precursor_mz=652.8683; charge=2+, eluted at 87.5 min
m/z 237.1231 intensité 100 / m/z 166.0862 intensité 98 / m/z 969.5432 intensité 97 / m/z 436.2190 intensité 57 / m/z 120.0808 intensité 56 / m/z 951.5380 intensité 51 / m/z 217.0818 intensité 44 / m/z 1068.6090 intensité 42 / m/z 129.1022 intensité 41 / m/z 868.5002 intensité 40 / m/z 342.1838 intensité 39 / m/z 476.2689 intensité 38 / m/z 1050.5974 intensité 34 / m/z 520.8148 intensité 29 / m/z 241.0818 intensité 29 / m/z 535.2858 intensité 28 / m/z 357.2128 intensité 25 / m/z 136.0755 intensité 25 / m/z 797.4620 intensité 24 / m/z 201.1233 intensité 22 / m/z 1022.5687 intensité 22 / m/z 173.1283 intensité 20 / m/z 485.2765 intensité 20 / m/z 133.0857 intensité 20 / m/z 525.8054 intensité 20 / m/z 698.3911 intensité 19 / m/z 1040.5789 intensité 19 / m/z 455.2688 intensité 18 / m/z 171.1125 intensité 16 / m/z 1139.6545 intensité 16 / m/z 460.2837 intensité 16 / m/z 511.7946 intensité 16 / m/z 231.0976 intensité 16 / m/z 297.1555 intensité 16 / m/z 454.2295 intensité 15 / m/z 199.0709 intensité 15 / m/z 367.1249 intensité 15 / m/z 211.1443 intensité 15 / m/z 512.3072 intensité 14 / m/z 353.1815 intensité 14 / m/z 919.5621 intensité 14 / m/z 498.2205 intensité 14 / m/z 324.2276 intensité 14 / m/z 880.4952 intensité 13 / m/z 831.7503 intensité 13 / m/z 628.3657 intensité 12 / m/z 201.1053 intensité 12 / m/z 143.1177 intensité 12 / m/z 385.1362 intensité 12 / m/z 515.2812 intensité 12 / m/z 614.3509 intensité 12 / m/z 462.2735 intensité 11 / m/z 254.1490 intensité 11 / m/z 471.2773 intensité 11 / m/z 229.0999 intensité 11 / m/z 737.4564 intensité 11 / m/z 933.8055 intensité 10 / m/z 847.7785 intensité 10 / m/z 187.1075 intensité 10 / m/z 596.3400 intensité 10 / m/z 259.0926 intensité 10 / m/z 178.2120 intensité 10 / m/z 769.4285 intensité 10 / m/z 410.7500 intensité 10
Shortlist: {"MPILKDVATVAF": "99%"}
Modifications: none; Formula: C61H101N13O16S; Theoretical neutral mass: 1303.7210 Da; Error: +0.8 ppm; Bonds covered: 9 of 11; Source protein: C-terminal-binding protein 1 (CTBP1, Q13363); Species: Homo sapiens; Residues the ladder does not order: M1-P2, K5-D6
Marked peaks:
ion	m/z
y2	237.1231
y1	166.0862
b9	969.5432
imm(F)	120.0808
b9-H2O	951.5380
b10	1068.6090
b8	868.5002
b3	342.1838
b9-H2O++	476.2689
b10-H2O	1050.5974
int. LKD	357.2128
b7	797.4620
int. TV	201.1233
int. TV-CO	173.1283
b9++	485.2765
b10-H2O++	525.8054
b6	698.3911
b4	455.2688
int. VA	171.1125
b11	1139.6545
int. PI	211.1443
int. PIL	324.2276
a2	201.1053
int. VA-CO	143.1177
b2	229.0999

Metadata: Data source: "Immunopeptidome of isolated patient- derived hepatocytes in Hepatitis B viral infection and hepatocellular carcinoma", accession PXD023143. The origin of the sample is Homo sapiens. Sample conditions: extract: HLA-I bound peptides (immunoprecipitation). Keep in mind that nobody digested this sample with a protease before measuring it. Which instrument and fragmentation? Orbitrap Fusion Lumos and HCD.